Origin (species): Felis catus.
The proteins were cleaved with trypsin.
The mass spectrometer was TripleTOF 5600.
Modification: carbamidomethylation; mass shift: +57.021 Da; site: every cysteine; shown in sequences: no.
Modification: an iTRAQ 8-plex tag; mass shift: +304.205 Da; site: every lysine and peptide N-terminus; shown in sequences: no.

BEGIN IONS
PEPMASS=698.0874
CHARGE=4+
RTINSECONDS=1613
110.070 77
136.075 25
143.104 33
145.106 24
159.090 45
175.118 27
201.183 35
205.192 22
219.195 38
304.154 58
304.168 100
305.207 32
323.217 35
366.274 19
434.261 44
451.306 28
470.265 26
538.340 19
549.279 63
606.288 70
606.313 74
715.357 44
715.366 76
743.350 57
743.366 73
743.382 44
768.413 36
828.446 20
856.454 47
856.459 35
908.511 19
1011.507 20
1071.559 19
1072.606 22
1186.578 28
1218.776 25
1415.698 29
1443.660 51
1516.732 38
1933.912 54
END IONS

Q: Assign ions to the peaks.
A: 175.118: y1 +R; 908.511: y5; 1071.559: y6 +Y; 1186.578: y7 +D; 1415.698: y9 +TQ; 1516.732: y10 +T; 1933.912: y13 +WCA; 434.261: b1 +E; 549.279: b2 +D; 606.313: b3 +G; 743.366: b4 +H; 856.454: b5 +L; 715.366: a4; 828.446: a5; 768.413: DYGK internal; 110.070: imm H; 136.075: imm Y; 159.090: imm W

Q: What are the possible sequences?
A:
  EDGHLWCATTQDYGKDER, probability 0.99

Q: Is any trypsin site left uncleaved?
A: 1, C-terminal to K15.

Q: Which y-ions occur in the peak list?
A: y1, y5, y6, y7, y9, y10 and y13.

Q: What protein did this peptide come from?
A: Mannose receptor C type 2 (MRC2, A0ABI7YSA7), residues 210 to 227.